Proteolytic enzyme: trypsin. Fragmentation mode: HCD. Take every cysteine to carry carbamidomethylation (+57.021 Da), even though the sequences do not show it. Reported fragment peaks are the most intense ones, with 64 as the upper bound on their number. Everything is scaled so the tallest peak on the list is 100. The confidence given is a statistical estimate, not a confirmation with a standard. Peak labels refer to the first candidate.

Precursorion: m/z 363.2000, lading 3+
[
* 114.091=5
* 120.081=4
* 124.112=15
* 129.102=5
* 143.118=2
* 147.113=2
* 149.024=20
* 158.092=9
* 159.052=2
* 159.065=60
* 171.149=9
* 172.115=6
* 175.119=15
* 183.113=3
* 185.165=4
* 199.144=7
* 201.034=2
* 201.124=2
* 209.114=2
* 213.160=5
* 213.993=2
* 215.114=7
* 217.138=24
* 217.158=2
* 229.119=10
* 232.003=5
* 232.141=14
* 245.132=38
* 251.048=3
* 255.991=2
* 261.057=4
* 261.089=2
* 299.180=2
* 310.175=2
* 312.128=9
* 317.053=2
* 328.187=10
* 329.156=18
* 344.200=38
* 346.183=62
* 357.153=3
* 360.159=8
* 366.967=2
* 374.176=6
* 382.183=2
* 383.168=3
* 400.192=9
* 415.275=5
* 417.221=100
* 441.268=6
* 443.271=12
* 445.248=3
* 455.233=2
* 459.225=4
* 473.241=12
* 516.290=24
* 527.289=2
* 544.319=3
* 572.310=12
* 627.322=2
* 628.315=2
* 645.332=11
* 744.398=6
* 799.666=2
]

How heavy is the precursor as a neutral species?
1086.578 Da, which is the difference m/z − 1.00728 multiplied by 3.

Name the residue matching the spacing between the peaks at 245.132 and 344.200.
Difference 99.068, in line with valine (V) (residue mass 99.068).

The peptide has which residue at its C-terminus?
Arginine, i.e. R.

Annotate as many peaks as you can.
158.092 (y1-NH3); 171.149 (VV-CO internal); 175.119 (y1); 185.165 (LV-CO internal); 199.144 (VV internal); 201.124 (VE-CO internal); 209.114 (y4 2+); 213.160 (LV internal); 215.114 (y2-NH3); 217.138 (a2); 229.119 (VE internal); 232.141 (y2); 245.132 (b2); 310.175 (VVE-H2O internal); 328.187 (VVE internal); 329.156 (y3-NH3); 344.200 (b3); 346.183 (y3); 400.192 (y4-NH3); 415.275 (a4); 417.221 (y4); 441.268 (LVVE internal); 443.271 (b4); 516.290 (y5); 544.319 (a5); 572.310 (b5); 627.322 (y6-H2O); 645.332 (y6); 744.398 (y7)

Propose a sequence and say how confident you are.
MLVVEVANGR
Reliability: 0.90
Competing matches: none close

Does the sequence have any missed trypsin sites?
Zero missed sites.